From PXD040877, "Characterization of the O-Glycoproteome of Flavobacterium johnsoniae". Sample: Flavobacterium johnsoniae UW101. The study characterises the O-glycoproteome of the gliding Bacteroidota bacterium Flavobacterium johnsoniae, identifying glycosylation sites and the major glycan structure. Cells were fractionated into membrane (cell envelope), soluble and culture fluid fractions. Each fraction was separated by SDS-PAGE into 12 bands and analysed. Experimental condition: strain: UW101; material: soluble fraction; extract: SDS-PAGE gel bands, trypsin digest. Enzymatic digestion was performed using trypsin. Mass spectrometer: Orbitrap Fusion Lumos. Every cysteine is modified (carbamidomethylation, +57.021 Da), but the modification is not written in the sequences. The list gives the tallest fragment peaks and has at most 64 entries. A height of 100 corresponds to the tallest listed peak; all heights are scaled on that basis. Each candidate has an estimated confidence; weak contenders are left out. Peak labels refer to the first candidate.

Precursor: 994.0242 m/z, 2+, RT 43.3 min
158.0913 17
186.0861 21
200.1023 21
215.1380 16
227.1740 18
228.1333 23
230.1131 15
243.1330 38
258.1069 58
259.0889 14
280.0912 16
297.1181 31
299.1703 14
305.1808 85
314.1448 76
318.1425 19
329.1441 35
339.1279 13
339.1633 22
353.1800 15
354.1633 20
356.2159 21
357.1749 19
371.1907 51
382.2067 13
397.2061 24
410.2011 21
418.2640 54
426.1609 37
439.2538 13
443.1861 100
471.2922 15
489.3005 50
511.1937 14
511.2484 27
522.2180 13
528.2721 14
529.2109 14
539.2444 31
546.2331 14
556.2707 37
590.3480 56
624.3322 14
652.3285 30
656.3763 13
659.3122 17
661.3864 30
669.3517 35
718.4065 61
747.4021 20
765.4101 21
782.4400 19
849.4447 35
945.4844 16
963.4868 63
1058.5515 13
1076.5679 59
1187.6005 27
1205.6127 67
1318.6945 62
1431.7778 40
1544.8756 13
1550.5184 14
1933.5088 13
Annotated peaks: a2 (158.09), b2 (186.09), int(AQ) (200.10), int(EL-CO) (215.14), int(LL) (227.17), int(IN) (228.13), int(GAT) (230.11), int(EL) (243.13), int(QE) (258.11), b3-NH3 (297.12), y3 (305.18), b3 (314.14), int(AQE) (329.14), int(EIN-H2O) (339.16), int(QEL-H2O) (353.18), int(ELL) (356.22), int(EIN) (357.17), int(QEL) (371.19), y4 (418.26), b4-NH3 (426.16), b4 (443.19), y5-H2O (471.29), y5 (489.30), a5 (528.27), b5-NH3 (539.24), b5 (556.27), y6 (590.35), b6-NH3 (652.33), y7 (661.39), b6 (669.35), y8 (718.41), b7-NH3 (765.41), b7 (782.44), y9 (849.44), y10-H2O (945.48), y10 (963.49), y11-H2O (1058.55), y11 (1076.57), y12-H2O (1187.60), y12 (1205.61), y13 (1318.69), y14 (1431.78), y15 (1544.88)
Ranked matches:
#1 NAQELLLEINMGATAIGTK (firm)
Formula: C85H147N23O29S
Monoisotopic mass: 1986.0456 Da
Mass error: -5.9 ppm
Matched intensity: 82%
Protein: Aspartate ammonia-lyase (Fjoh_3403, A5FEE7)
Location: 218-236